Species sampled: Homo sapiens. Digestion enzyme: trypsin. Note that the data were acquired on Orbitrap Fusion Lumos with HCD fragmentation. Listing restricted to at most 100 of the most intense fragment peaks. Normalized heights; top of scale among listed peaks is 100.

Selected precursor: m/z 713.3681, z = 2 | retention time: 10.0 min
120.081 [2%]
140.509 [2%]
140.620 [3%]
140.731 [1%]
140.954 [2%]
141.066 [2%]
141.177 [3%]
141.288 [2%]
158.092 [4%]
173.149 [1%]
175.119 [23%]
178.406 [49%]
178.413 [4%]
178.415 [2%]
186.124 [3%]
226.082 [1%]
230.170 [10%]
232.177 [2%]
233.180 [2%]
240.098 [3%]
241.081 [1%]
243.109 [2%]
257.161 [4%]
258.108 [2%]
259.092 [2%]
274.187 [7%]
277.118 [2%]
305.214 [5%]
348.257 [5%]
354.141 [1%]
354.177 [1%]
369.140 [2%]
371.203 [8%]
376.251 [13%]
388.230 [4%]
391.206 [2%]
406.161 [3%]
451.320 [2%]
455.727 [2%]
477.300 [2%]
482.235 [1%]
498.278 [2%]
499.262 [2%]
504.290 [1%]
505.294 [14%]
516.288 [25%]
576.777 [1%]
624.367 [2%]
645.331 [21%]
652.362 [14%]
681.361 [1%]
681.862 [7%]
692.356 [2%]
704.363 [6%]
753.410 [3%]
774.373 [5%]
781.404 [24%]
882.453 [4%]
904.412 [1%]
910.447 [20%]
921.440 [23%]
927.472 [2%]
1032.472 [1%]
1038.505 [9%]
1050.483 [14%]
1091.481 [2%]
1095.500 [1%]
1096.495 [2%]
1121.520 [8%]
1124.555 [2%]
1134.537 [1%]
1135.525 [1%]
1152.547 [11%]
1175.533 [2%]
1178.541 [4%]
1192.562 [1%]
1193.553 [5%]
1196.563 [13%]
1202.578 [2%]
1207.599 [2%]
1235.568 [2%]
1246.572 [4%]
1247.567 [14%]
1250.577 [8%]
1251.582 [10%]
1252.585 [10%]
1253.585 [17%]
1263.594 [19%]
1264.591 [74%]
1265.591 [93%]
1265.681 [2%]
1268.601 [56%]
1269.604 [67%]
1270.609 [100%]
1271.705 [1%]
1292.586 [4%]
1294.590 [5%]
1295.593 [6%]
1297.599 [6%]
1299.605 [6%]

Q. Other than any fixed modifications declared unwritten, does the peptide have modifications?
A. Yes, namely a TMTpro tag on the N-terminus.

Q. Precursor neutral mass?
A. Computed: 1424.722 Da. Method: (m/z − 1.00728) × 2.

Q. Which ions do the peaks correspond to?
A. 516.288 (y4), 781.404 (b4), 921.440 (y7), 175.119 (y1), 645.331 (y5), 910.447 (b5), 1050.483 (y8), 505.294 (b2), 652.362 (b3), 376.251 (b1), 1152.547 (b7), 1038.505 (b6), 371.203 (y3-17), 274.187 (y2), 704.363 (parent-18^2+), 305.214 (intact tag), 348.257 (a1), 774.373 (y6), 388.230 (y3), 158.092 (y1-17), 257.161 (y2-17), 882.453 (a5), 753.410 (a4), 406.161 (EFE internal), 120.081 (Imm-F), 499.262 (y4-17), 624.367 (a3), 477.300 (a2), 1124.555 (a7), 498.278 (y4-18), 904.412 (y7-17), 1032.472 (y8-18), 1135.525 (b7-17), 1134.537 (b7-18)

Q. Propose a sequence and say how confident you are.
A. [TMTpro]-AEFEEQNVR
Certainty: high
Lower-ranked matches: n/a

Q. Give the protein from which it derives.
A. CGG triplet repeat-binding protein 1 (CGGBP1, Q9UFW8), residues 72 to 80.

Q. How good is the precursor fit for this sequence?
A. -0.3 ppm, based on a calculated m/z of 713.3683.

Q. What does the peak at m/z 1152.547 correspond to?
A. The peak at m/z 1152.547 is the ion b7, which here means the first 7 residues (AEFEEQN), charge 1+.

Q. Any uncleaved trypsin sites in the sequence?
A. No site was missed.